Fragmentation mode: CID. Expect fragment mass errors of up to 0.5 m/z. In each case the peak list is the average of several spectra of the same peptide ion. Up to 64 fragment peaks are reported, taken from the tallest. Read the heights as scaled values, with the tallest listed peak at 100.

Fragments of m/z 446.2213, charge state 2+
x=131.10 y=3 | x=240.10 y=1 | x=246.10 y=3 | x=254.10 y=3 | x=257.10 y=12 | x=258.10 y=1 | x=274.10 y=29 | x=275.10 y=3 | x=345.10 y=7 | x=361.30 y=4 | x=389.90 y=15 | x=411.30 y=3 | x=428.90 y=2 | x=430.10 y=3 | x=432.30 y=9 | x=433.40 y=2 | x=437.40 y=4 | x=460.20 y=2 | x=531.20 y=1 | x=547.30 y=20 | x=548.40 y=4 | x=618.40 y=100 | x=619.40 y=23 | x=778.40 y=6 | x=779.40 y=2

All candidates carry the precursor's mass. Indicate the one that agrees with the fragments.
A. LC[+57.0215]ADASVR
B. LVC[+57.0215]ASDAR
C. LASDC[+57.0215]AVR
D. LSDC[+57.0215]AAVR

Answer: A

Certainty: 99%
Ions assigned:
246.10  a2+
257.10  y2-NH3+ or b2-NH3+
274.10  b2+
345.10  b3+
361.30  y3+
389.90  y7++
432.30  y4+
433.40  y4+ M+1
437.40  precursor-H2O++
460.20  b4+
531.20  b5+
547.30  y5+
548.40  y5+ M+1
618.40  y6+
619.40  y6+ M+1
778.40  y7+
779.40  y7+ M+1